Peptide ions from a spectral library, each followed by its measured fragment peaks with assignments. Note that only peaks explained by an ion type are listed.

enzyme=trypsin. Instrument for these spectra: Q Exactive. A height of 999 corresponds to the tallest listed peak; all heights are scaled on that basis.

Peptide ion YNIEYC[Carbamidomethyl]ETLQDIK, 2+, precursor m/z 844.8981
<peaks>
> m=136.076;h=999 (immonium Y)
> m=278.114;h=922 (b2)
> m=261.086;h=233 (b2-NH3)
> m=1169.550;h=227 (y9)
> m=147.113;h=134 (y1)
> m=357.177;h=123 (NIE internal)
> m=129.102;h=103 (y1-H2O)
> m=200.139;h=94 (NI-CO internal)
> m=260.197;h=90 (y2)
> m=244.093;h=88 (QD internal)
> m=130.086;h=84 (y1-NH3)
> m=1006.482;h=80 (y8)
> m=503.282;h=75 (y4)
> m=375.224;h=73 (y3)
> m=391.127;h=57 (C[Carbamidomethyl]ET internal)
> m=717.412;h=57 (y6)
> m=391.195;h=56 (b3)
> m=616.358;h=53 (y5)
> m=373.118;h=51 (C[Carbamidomethyl]ET-H2O internal)
> m=485.276;h=50 (y4-H2O)
> m=215.139;h=47 (TL internal)
> m=133.043;h=47 (immonium C(cam))
> m=250.119;h=46 (a2)
> m=486.262;h=43 (y4-NH3)
> m=228.134;h=42 (NI internal)
> m=324.102;h=40 (YC[Carbamidomethyl] internal)
> m=102.055;h=31 (immonium E)
> m=503.214;h=31 (b4-NH3)
> m=374.170;h=31 (b3-NH3)
</peaks>
Est. probability: 99%

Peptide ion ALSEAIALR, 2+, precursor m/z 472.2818
<peaks>
> m=759.434;h=999 (y7)
> m=157.133;h=864 (a2)
> m=543.361;h=455 (y5)
> m=185.128;h=298 (b2)
> m=175.118;h=255 (y1)
> m=672.401;h=190 (y6)
> m=288.119;h=173 (SEA internal)
> m=217.081;h=164 (SE internal)
> m=359.239;h=148 (y3)
> m=189.086;h=109 (SE-CO internal)
> m=342.212;h=70 (y3-NH3)
> m=271.176;h=68 (y2-NH3)
> m=158.092;h=55 (y1-NH3)
> m=401.202;h=49 (b4)
> m=102.055;h=40 (immonium E)
> m=288.201;h=40 (y2)
> m=256.164;h=37 (AIA internal)
> m=254.149;h=35 (b3-H2O)
> m=270.108;h=32 (SEA-H2O internal)
> m=741.419;h=25 (y7-H2O)
> m=373.207;h=23 (a4)
> m=201.123;h=22 (LS internal)
> m=654.394;h=20 (y6-H2O)
> m=455.295;h=17 (y4-NH3)
> m=383.190;h=17 (b4-H2O)
> m=199.070;h=17 (SE-H2O internal)
> m=872.516;h=16 (y8)
> m=272.159;h=15 (b3)
> m=183.112;h=14 (LS-H2O internal)
> m=173.128;h=14 (LS-CO internal)
> m=201.087;h=14 (EA internal)
> m=526.331;h=11 (y5-NH3)
</peaks>
Est. probability: 99%

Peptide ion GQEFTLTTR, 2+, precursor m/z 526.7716
<peaks>
> m=867.455;h=999 (y7)
> m=738.412;h=797 (y6)
> m=186.087;h=770 (b2)
> m=591.344;h=740 (y5)
> m=169.060;h=645 (b2-NH3)
> m=490.298;h=373 (y4)
> m=377.213;h=349 (y3)
> m=175.118;h=296 (y1)
> m=120.081;h=251 (immonium F)
> m=158.093;h=167 (a2)
> m=849.447;h=152 (y7-H2O)
> m=298.103;h=137 (b3-NH3)
> m=187.144;h=129 (TL-CO internal)
> m=276.166;h=124 (y2)
> m=315.128;h=122 (b3)
> m=249.123;h=101 (FT internal)
> m=231.112;h=98 (FT-H2O internal)
> m=360.191;h=85 (y3-NH3)
> m=215.138;h=75 (TL internal)
> m=101.071;h=60 (immonium Q)
> m=378.163;h=55 (EFT internal)
> m=360.154;h=50 (EFT-H2O internal)
> m=720.401;h=47 (y6-H2O)
> m=203.102;h=44 (TT internal)
> m=277.117;h=42 (EF internal)
> m=112.087;h=36 (immonium R-NH3)
> m=573.334;h=29 (y5-H2O)
> m=102.055;h=28 (immonium E)
> m=221.127;h=22 (FT-CO internal)
> m=259.109;h=21 (EF-H2O internal)
> m=185.091;h=21 (TT-H2O internal)
</peaks>
Est. probability: 99%

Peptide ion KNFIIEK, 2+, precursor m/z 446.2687
<peaks>
> m=129.102;h=999 (y1-H2O)
> m=375.202;h=399 (NFI internal)
> m=147.112;h=386 (y1)
> m=130.086;h=383 (y1-NH3)
> m=258.144;h=359 (y2-H2O)
> m=389.239;h=241 (y3)
> m=276.154;h=234 (y2)
> m=763.435;h=214 (y6)
> m=226.119;h=171 (b2-NH3)
> m=120.081;h=164 (immonium F)
> m=373.186;h=148 (b3-NH3)
> m=102.055;h=130 (immonium E)
> m=486.270;h=113 (b4-NH3)
> m=649.389;h=112 (y5)
> m=503.293;h=111 (b4)
> m=502.315;h=87 (y4)
> m=475.299;h=78 (a4)
> m=243.141;h=65 (b2)
> m=101.106;h=62 (a1)
> m=588.382;h=48 (a5)
> m=599.352;h=45 (b5-NH3)
> m=616.374;h=33 (b5)
</peaks>
Est. probability: 99%